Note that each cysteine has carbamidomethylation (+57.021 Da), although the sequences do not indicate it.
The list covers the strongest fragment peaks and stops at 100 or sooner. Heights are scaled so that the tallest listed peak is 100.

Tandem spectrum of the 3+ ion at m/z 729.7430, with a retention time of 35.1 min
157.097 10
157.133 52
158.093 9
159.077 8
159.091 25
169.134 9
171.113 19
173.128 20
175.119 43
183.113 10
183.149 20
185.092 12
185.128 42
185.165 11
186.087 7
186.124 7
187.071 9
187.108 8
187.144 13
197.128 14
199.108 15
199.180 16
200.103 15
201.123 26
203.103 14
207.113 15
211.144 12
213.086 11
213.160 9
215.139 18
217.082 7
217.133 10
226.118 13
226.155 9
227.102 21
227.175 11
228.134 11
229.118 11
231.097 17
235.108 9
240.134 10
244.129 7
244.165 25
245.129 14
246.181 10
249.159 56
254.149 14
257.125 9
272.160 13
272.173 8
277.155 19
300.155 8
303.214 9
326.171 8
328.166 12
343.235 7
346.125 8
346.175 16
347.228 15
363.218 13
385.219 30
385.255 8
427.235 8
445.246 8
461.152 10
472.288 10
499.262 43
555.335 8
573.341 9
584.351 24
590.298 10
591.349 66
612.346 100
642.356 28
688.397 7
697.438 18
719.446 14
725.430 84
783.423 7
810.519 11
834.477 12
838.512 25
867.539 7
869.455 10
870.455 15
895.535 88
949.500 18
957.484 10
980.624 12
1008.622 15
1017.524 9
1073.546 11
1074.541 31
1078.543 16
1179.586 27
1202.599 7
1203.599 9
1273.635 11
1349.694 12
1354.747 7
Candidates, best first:
1. RIDNILLGITEDDKPFTVK, very high, 99%
PTMs: none; Formula: C98H163N25O31; Calculated monoisotopic mass: 2186.1947 Da; Error: +5.7 ppm; Cleavages seen: 14 of 18; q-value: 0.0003; Measured neutral mass: 2186.207 Da; Order not shown by the fragments: R1-D3, P15-F16, V18-K19
Ions assigned: 246.181 [y(2)], 254.149 [internal GIT-H2O], 272.160 [internal GIT], 328.166 [internal PFT-H2O], 346.125 [internal TED], 346.175 [internal PFT], 347.228 [y(3)], 363.218 [b(6) 2+], 385.219 [b(3)], 445.246 [internal PFTV], 461.152 [internal TEDD], 499.262 [b(4)], 555.335 [b(10) 2+], 573.341 [y(5)-H2O], 584.351 [a(5)], 590.298 [y(10) 2+], 591.349 [y(5)], 612.346 [b(5)], 697.438 [a(6)], 719.446 [y(6)], 725.430 [b(6)], 810.519 [a(7)], 834.477 [y(7)], 838.512 [b(7)], 867.539 [a(8)], 895.535 [b(8)], 949.500 [y(8)], 980.624 [a(9)], 1008.622 [b(9)], 1078.543 [y(9)], 1179.586 [y(10)], 1349.694 [y(12)]

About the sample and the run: Protein digestion was performed with trypsin. The instrument was Q Exactive, and the fragmentation method was HCD.